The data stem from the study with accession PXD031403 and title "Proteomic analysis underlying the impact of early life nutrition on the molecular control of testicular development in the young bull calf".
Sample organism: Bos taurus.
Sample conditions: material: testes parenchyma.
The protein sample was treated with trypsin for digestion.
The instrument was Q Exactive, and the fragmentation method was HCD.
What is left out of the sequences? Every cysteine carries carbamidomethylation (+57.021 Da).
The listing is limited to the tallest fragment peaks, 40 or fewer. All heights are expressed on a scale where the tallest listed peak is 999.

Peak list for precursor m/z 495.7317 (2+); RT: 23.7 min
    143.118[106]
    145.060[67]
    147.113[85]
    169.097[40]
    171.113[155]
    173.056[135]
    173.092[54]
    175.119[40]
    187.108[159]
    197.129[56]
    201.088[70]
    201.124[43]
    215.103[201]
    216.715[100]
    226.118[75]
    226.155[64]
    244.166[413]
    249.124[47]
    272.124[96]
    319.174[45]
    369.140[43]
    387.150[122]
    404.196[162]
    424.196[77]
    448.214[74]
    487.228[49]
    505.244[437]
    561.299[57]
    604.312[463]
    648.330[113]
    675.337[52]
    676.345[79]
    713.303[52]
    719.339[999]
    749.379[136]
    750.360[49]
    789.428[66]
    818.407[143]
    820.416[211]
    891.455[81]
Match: GDVDVTCPK
Chance of being right: 99%
PTMs: only the fixed ones | Monoisotopic mass: 989.4488 Da | Error: +0.1 ppm | Matched intensity: 67% | Precursor neutral mass: 989.449 Da
Annotated peaks: y1 at 147.113 | y2 at 244.166 | y3 at 404.196 | y4 at 505.244 | y5 at 604.312 | y6 at 719.339 | y7 at 818.407 | b2 at 173.056 | b3 at 272.124 | b4 at 387.150 | y2-18 at 226.155 | y4-18 at 487.228 | b4-18 at 369.140 | a2 at 145.060 | DV-28 internal at 187.108 | VT internal at 201.124 | DV internal at 215.103